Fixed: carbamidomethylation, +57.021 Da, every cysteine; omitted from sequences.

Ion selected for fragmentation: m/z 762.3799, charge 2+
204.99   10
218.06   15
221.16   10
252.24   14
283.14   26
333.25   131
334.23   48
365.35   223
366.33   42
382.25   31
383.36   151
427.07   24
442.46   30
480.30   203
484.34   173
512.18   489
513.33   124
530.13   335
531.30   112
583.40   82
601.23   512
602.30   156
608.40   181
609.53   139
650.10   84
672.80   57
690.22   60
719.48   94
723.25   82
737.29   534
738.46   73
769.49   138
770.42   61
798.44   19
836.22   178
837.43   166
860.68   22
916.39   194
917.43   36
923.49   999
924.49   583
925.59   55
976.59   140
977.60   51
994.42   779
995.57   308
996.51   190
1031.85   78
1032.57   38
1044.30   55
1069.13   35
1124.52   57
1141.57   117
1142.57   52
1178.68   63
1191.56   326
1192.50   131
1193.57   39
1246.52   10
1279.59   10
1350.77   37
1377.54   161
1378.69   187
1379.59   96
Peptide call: [Gln->pyro-Glu]-QIGTFASVEQFWK (high, 99%)
PTMs: cyclisation to pyroglutamate on the N-terminus; Formula: C73H102N16O20; Calculated mass: 1522.7456 Da; Share of listed intensity explained: 75%; Bond coverage: 9 of 12; Organism: Mus musculus
What each peak is: y2 = 333.25; b4 = 383.36; y3 = 480.30; b5-H2O = 512.18; b5-H2O M+1 = 513.33; b5 = 530.13; b5 M+1 = 531.30; b6-H2O = 583.40; b6 = 601.23; b6 M+1 = 602.30; y4 = 608.40; y5 = 737.29; y5 M+1 = 738.46; b8-H2O = 769.49; y6 = 836.22; b9 = 916.39; b9 M+1 = 917.43; y7 = 923.49; y7 M+1 = 924.49; y8 = 994.42; y8 M+1 = 995.57; b10 = 1044.30; y9-NH3 = 1124.52; y9 = 1141.57; y9 M+1 = 1142.57; b11 = 1191.56; b11 M+1 = 1192.50; b12 = 1377.54

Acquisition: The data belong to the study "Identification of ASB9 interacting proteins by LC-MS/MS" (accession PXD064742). Organism: Mus musculus. Recorded for this sample: material: testis lysate; treatment: immunoprecipitation with anti-ASB9 antibody; extract: ASB9 immunoprecipitate, in-gel digest. Enzyme used for proteolysis: trypsin. Spectra from LTQ Orbitrap Velos. Fragment tolerance: 0.5 m/z.